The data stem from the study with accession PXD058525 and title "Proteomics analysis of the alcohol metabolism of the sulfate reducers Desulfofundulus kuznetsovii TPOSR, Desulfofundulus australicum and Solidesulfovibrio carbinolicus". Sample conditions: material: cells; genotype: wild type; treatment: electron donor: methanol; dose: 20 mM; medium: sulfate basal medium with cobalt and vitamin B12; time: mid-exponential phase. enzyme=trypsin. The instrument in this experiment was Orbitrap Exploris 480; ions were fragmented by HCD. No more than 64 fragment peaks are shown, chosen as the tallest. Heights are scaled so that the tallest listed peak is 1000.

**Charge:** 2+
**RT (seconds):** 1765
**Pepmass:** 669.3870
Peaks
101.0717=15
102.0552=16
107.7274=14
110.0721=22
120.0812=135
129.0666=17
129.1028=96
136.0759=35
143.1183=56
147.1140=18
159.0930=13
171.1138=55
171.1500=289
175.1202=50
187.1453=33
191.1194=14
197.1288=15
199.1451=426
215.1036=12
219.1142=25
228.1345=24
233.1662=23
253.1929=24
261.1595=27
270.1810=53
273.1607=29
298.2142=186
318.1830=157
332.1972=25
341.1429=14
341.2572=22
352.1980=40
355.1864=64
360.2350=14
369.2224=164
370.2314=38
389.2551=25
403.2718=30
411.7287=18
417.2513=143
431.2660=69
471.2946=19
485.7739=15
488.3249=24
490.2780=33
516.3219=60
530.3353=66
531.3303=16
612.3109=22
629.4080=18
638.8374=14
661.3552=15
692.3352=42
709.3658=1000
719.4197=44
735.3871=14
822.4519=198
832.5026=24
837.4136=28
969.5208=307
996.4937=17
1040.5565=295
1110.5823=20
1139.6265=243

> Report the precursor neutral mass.
(m/z − 1.00728) × 2 = 1336.759 Da.

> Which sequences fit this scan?
- VVVAFIPNEPPR 99%

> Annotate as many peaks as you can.
y6	709.3658
b2	199.1451
y8	969.5208
y9	1040.5565
a2	171.1500
y10	1139.6265
y7	822.4519
b3	298.2142
y3	369.2224
internal VAF	318.1830
internal VVAF	417.2513
imm F	120.0812
internal VAFI	431.2660
y6(2+)	355.1864
b5	516.3219
internal VA-28	143.1183
internal VA	171.1138
internal VVA	270.1810
y1	175.1202
y6-17	692.3352
y3-17	352.1980
internal FI	261.1595
internal AF	219.1142
internal AFI	332.1972
a5	488.3249
internal FI-28	233.1662
y5	612.3109
b6	629.4080
y7(2+)	411.7287
imm E	102.0552
internal AF-28	191.1194

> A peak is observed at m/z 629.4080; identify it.
The signal at m/z 629.4080 is annotated b6: the first 6 residues (VVVAFI), charge 1+.

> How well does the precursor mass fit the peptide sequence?
Since the calculated m/z is 669.3824, the error works out to +6.8 ppm.